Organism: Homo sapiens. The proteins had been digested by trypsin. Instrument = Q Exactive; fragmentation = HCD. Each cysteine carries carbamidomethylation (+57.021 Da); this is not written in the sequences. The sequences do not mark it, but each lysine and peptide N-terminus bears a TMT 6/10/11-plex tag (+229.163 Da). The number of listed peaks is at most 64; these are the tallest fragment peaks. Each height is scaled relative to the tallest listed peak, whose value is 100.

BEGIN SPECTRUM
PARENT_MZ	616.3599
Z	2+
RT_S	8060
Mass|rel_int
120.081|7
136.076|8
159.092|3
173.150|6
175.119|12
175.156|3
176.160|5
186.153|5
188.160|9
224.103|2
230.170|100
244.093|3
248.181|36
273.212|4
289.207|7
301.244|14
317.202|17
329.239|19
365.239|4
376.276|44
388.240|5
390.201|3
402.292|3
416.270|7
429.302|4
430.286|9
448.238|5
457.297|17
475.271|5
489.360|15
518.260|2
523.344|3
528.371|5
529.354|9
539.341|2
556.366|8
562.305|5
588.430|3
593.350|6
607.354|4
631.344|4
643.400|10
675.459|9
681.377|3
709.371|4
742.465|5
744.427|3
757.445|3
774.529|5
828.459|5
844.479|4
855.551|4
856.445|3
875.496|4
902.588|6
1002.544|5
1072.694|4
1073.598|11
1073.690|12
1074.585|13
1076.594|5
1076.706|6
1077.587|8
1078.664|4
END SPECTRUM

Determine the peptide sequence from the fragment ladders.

The precursor is at m/z 616.3599, its charge is 2+, and its neutral mass is 1230.705 Da.

y ladder (C-terminus first), start = water + proton (19.018):
y1 376.276: +357.258 = K(+229.16)
y2 523.344: +147.068 = F
y4 757.445: +234.101 = a gap that fits A + Y, or F + S, or H + P (order open)
y5 844.479: +87.034 = S
Gap from the last y ion to MH+: 387.23 = a gap that fits A + S, or G + T, after taking off the terminal +229.16 (order open)

Stepping through the b ions from the N-terminus, beginning from a proton (1.007):
b1 317.202: +316.195 = S with the terminal +229.16
b2 388.240: +71.038 = A
b3 475.271: +87.031 = S
b4 562.305: +87.034 = S
b5 709.371: +147.066 = F
b6 856.445: +147.074 = F
What is left from the last b ion to MH+ less water: 357.26 = K(+229.16)

matched_peptide = SASSFFK; calculated_mass = 1230.701 Da.

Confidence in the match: firm, 99%
Annotated peaks:
* 120.081 = F immonium
* 230.170 = tag ion
* 289.207 = a1
* 317.202 = b1
* 376.276 = y1
* 388.240 = b2
* 475.271 = b3
* 523.344 = y2
* 562.305 = b4
* 607.354 = precursor-H2O++
* 681.377 = a5
* 709.371 = b5
* 757.445 = y4
* 844.479 = y5
* 856.445 = b6
Probably co-isolated: VQVSVLK, charge 2, m/z 615.91; its peaks: b2 457.297, y2 489.360, b3 556.366, y3 588.430, b4 643.400, y4 675.459, b5 742.465, y5 774.529, b6 855.551, y6 902.588